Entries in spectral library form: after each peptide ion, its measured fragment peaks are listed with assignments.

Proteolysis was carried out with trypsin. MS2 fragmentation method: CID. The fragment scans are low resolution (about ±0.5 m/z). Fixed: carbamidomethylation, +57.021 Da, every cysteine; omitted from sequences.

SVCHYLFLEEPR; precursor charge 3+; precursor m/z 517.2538
175.1 3 y1
233.2 6
243.3 5
255.2 3
261.2 5
272.3 30 y2
284.3 4
298.2 4
322.3 19 y5^2
340.4 3
343.5 3
350.3 3
358.2 6
366.9 37
371.5 7
372.3 3
376.2 4
380.8 10 b6^2
383.3 14 y3-18
385.4 3
386.7 8
388.3 4
389.4 4
394.5 3
427.6 4
431.5 17
432.3 4
438.4 4
440.4 31
442.4 3
529.4 4
530.3 100 y4
531.3 15 y4 iso1
543.4 5
549.3 5
561.3 6
566.5 6
575.5 16 b9^2
577.5 9
591.3 3
597.5 3
602.7 5
605.5 8
611.1 3
623.3 4
625.6 6
627.7 4
628.4 4
631.1 7
634.6 4
636.4 4
639.7 9 b10^2
640.4 4
642.6 10
643.4 54 y5
644.4 13 y5 iso1
647.3 5 b5
648.5 4
650.7 5
651.6 4
652.7 5
653.6 3
660.5 4
661.4 6
662.2 4
665.1 3
668.6 12
669.5 3
670.6 10
671.7 4
673.2 5
674.1 7
675.1 3
679.8 3
682.6 73 y10^2
683.5 3
684.2 5
696.5 7
715.6 6
726.9 5
732.5 4
738.5 5
741.7 5
742.5 9
743.5 5
755.9 4
760.4 29 b6
761.5 8 b6 iso1
790.4 27 y6
791.4 7 y6 iso1
799.4 4
808.4 4
819.6 5
820.5 4
828.4 5
889.5 6
903.5 5 y7
907.4 31 b7
908.5 13 b7 iso1
1020.5 4 b8
Estimated confidence: confident, 99%

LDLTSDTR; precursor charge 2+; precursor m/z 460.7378
157.2 3 y1-18
175.2 2 y1
183.1 15
187.2 2
201.1 16 a2
202.1 3
215.2 5
223.2 2
228.3 3
229.2 43 b2
230.1 4
243.2 4
249.2 4
251.3 3
260.2 10
276.3 36 y2
284.3 3
285.3 3
294.3 3
295.3 2
296.3 5
304.3 2
312.3 5
314.3 3 a3
321.6 4
324.3 3 b3-18
326.3 3
328.7 7
329.3 3
330.2 4
337.7 3
340.2 12
379.3 12
380.3 6
381.2 2
382.3 2
477.2 28
478.3 71 y4
479.3 2 y4 iso1
487.3 2
504.3 5
505.4 5
506.6 3
509.0 3
512.3 3 b5-18
527.3 2
530.5 3
542.4 3
543.3 4
544.3 5
545.3 4
546.4 3
551.2 4
552.1 4
556.7 4
560.6 3
561.4 5
562.3 2
563.3 2
565.5 11
576.3 15
577.3 5
579.3 100 y5
580.3 12 y5 iso1
581.5 4
589.3 5
590.5 19
591.3 3
609.4 6
612.3 4
622.2 8
624.5 3
625.5 2
627.4 9 b6-18
634.1 15
638.8 3
639.7 3
641.5 4
642.5 9
645.4 10 b6
656.4 4
673.4 3
674.5 9 y6-18
676.4 3
689.7 5
690.4 68
691.4 42
692.4 85 y6
693.1 5
770.4 4
771.4 3
772.5 2
788.4 3
789.4 7 y7-18
805.4 31
806.4 18
807.4 17 y7
815.4 2
816.4 6
817.4 5
Estimated confidence: confident, 99%

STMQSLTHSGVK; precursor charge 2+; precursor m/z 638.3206
243.1 3
248.2 9
251.1 8
260.1 11
276.2 3
279.1 6
302.1 10 b3-18
303.3 7
324.3 3
329.3 4
330.2 3
334.3 3
337.3 3
343.4 3
347.2 3
353.2 3
355.3 3
360.3 4
361.3 7
372.0 4
378.3 3
381.3 5
384.3 3
390.3 23 y4
391.4 5 y4 iso1
392.3 5
395.3 3
405.5 4
430.3 5
431.3 3
440.4 3
447.3 3
448.3 6 b4
452.2 4
455.4 4
461.3 9
464.2 7
465.2 3
470.1 25
470.9 9
473.2 3
474.3 4
475.2 4
478.9 13 y9^2
480.0 3
482.1 17
483.2 5
484.1 4
492.3 4
493.2 11
499.2 4
500.2 5
504.2 3
506.3 8
507.2 3
508.7 6
509.3 8
510.3 3
514.0 3
544.6 48 y10^2
545.3 16
546.4 3
547.4 3
551.3 5
552.2 4
557.3 3
558.4 4
560.3 3
563.2 3
628.3 4 y6
723.5 3
741.4 33 y7
742.4 14 y7 iso1
792.5 3
793.4 5
810.5 12 y8-18
811.4 7
828.5 100 y8
829.5 35 y8 iso1
830.5 11
858.1 4
868.5 7
869.5 4
886.4 7 b8
887.5 3 b8 iso1
921.6 3
938.5 5 y9-18
939.5 11 y9-17
940.5 7 y9-17 iso1
941.6 4
956.6 27 y9
957.5 13 y9 iso1
958.6 4
973.6 5
1030.5 4 b10
1087.5 10 y10
1088.6 7 y10 iso1
1129.5 12 b11
1130.6 9 b11 iso1
1131.5 4
Estimated confidence: confident, 99%

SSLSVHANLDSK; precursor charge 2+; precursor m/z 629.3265
175.2 5 b2
216.2 3 y2-18
234.2 25 y2
235.2 12
246.2 7
252.2 13
269.2 5
270.2 9 b3-18
271.3 5
273.2 6
286.2 3
287.3 6
288.3 8 b3
307.4 3
324.3 4
325.3 6
328.3 4
347.2 4
349.3 6 y3
357.2 12 b4-18
359.4 4
363.3 4
364.3 7
367.4 3
368.4 5
375.3 6 b4
381.3 5
384.3 17
385.3 8
389.5 4
392.9 14 y7^2
400.4 4
401.3 4
402.3 11
403.3 6
428.3 4
429.4 31
438.4 8
442.4 8
446.4 14 a5
455.4 4
456.4 5 b5-18
462.4 8 y4
472.4 5
474.4 4 b5
476.6 4
477.4 4
486.0 24 y9^2
493.2 5
495.4 4
496.4 6
497.4 6
498.4 5
535.0 5
540.5 16
541.4 4
542.5 32 y10^2
545.4 6
547.4 5
548.4 5
549.3 4
551.4 10
555.4 9
647.4 40 y6
648.4 10 y6 iso1
682.4 9 b7
684.6 6
737.5 6
748.5 9
749.4 4
760.4 4
766.4 9 y7-18
767.5 5
784.5 100 y7
785.5 26 y7 iso1
795.5 4
796.5 8 b8
813.6 12
814.6 7
850.5 4
877.5 15
878.6 7
883.5 21 y8
884.6 10 y8 iso1
909.6 10 b9
910.6 5 b9 iso1
924.6 4
930.5 5
942.6 13
943.6 4
953.6 3 y9-17
970.6 32 y9
971.6 12 y9 iso1
988.6 6
1006.6 25 b10-18
1007.7 14 b10-18 iso1
1024.6 69 b10
1025.6 25 b10 iso1
1083.6 5
1111.6 5 b11
Estimated confidence: confident, 99%

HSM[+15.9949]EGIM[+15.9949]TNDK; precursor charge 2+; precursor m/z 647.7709
225.1 38 b2
226.1 9
260.1 21
261.1 10
262.2 17 y2
304.2 67
305.2 10
359.2 21
376.2 18 y3
398.2 12
419.2 12
424.2 10
437.2 12
460.3 22 y4-17 or b8^2
461.2 10
473.2 17 a4
476.2 11
477.2 55 y4
478.2 14 y4 iso1
482.2 19
483.2 13
485.3 9
501.2 32 b4
507.3 19
508.6 25
509.2 14
510.5 16
517.6 30
518.3 15
556.4 11
557.4 26
558.4 25
560.1 100
561.2 32
562.4 10
565.6 46
566.4 94
567.3 9
568.4 11
570.1 10
571.2 17
574.8 61 b10^2
653.3 26 b6-18
671.3 51 b6
672.3 22 b6 iso1
673.4 9
730.4 28
736.4 17
737.3 16 y6
754.3 20
794.4 58 y7
795.4 14 y7 iso1
800.3 11 b7-18
808.3 12
818.3 27 b7
819.3 13 b7 iso1
826.3 19
837.4 10
859.5 27
860.4 14
901.3 9
905.3 13
906.3 22
923.4 53 y8
924.5 18 y8 iso1
942.5 29
943.5 16
951.5 13
963.5 11
969.4 10
1002.5 16
1006.4 75
1007.4 27
1016.4 17 b9-17
1019.5 17
1020.4 17
1029.5 24
1030.5 9
1033.4 14 b9
1034.4 24
1039.4 37
1040.5 15
1066.4 22
1067.4 13
1070.4 48 y9
1071.5 19 y9 iso1
1075.5 10
1084.4 29
1085.4 19
1093.5 63
1094.5 30
1103.5 45
1104.5 17
1130.4 14 b10-18
1148.4 40 b10
1149.4 18 b10 iso1
1157.5 51 y10
1158.5 25 y10 iso1
1166.5 9
1167.4 24
Estimated confidence: confident, 99%